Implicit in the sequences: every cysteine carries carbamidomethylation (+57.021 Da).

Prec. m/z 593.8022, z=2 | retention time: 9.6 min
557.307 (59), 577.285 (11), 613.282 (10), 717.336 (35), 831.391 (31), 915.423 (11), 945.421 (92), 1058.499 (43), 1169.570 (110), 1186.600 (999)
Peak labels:
557.307: y5
717.336: y6 +C
831.391: y7 +N
945.421: y8 +N
1058.499: y9 +L
915.423: b8
613.282: b5-NH3
1186.600: precursor
Putative peptide: KLNNCPTSPR
Confidence: high
Monoisotopic mass: 1185.5924 Da
Explained intensity: 91%
Bonds covered: 6 of 9
Species: Flavobacterium johnsoniae
Cleavage: one end was not made by the enzyme
Residues whose order the peaks leave open: P6-S8, P9-R10

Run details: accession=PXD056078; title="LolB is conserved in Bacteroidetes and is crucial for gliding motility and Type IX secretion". The sample was taken from Flavobacterium johnsoniae. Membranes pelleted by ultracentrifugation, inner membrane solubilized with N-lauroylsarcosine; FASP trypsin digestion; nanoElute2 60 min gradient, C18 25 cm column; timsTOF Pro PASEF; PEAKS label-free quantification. Proteins were cut into peptides with trypsin. These spectra were measured on timsTOF Pro.